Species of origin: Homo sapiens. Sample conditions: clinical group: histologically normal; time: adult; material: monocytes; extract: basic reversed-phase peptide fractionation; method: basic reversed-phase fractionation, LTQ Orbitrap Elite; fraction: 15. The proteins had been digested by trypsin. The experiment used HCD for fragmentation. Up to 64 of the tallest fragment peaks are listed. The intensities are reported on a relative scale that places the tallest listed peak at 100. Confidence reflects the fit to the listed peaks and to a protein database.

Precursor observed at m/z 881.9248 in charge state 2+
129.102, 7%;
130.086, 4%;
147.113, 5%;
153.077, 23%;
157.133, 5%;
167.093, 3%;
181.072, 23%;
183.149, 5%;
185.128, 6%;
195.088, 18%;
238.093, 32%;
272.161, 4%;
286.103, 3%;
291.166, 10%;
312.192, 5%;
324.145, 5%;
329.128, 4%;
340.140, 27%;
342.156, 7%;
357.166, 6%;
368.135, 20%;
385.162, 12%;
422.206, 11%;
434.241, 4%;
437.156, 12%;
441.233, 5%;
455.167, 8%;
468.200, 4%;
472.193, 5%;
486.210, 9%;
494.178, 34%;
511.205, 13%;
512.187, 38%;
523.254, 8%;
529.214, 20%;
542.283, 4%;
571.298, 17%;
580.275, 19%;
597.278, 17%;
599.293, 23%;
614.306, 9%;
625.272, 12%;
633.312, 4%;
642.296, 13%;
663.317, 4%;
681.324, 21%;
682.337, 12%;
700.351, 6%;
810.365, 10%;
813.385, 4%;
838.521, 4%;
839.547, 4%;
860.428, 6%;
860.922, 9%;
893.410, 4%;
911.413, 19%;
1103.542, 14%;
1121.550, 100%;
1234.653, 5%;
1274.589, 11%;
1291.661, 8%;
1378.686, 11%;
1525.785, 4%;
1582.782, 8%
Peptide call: [+43.0058]-HGFSGIPITETGTMGSK
Confidence: 0.99
Close rivals: nothing close
Modified residues: carbamylation on the N-terminus
Monoisotopic mass: 1761.8356 Da
Precursor error: -0.3 ppm
Explained intensity: 55%
Organism: Homo sapiens
Peak annotations: y11 = 1121.550; b2 = 238.093; b1 = 181.072; a1 = 153.077; y7 = 681.324; b5 = 529.214; y6 = 580.275; y9 = 911.413; y11-18 = 1103.542; b6 = 642.296; b5-18 = 511.205; b3 = 385.162; y4 = 422.206; y14 = 1378.686; y3 = 291.166; y8 = 810.365; a6 = 614.306; y16 = 1582.782; y13 = 1291.661; y5 = 523.254; y1-18 = 129.102; a3 = 357.166; internal PITE = 441.233; b4 = 472.193; internal PIT = 312.192; y1 = 147.113; internal PITET = 542.283; y9-18 = 893.410; y1-17 = 130.086; y7-18 = 663.317